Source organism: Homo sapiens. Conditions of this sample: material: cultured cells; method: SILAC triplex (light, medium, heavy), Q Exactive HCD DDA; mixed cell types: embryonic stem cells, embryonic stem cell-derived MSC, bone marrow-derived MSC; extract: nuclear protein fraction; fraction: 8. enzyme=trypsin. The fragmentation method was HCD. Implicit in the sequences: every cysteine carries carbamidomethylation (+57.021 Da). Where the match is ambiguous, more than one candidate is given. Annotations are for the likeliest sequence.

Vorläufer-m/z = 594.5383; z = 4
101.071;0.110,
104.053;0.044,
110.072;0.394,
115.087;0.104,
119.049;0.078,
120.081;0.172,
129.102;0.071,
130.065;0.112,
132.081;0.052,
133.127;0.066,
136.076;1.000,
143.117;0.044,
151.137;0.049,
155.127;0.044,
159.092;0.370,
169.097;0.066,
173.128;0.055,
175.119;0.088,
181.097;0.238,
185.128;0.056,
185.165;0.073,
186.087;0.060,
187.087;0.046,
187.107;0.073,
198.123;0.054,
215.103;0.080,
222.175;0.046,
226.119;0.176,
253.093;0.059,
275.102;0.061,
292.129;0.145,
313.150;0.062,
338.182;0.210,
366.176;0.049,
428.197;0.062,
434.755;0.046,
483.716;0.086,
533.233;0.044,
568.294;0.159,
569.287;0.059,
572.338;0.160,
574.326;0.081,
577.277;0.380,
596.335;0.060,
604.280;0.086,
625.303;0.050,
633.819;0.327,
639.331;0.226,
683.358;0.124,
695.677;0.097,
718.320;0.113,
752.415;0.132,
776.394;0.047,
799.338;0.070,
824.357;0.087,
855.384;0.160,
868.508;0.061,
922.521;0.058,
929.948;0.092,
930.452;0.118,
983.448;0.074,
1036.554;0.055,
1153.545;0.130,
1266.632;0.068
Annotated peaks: 175.119 = y1, 338.182 = y2, 718.320 = y5, 855.384 = y6, 428.197 = y6^2, 983.448 = y7, 366.176 = y8^3, 1153.545 = y9, 577.277 = y9^2, 1266.632 = y10, 633.819 = y10^2, 683.358 = y11^2, 776.394 = y12^2, 929.948 = y15^2, 292.129 = b2, 604.280 = b5, 824.357 = b7, 483.716 = y7-NH3^2, 625.303 = y10-NH3^2, 275.102 = b2-NH3, 198.123 = int. QP-CO, 226.119 = int. QP, 313.150 = int. PQS, 533.233 = int. PQSGY, 101.071 = imm. Q, 110.072 = imm. H, 136.076 = imm. Y, 159.092 = imm. W, 930.452 = y15^2 13C
Potential peptides: {"YQPQSGYWVIGLQHNHEYR": "99%"}
Chemical formula: C109H151N31O30
Mass error: -0.1 ppm
Intensity explained: 62%
Backbone bonds with an ion: 13 of 18
Organism: Homo sapiens
Observed mass: 2374.124 Da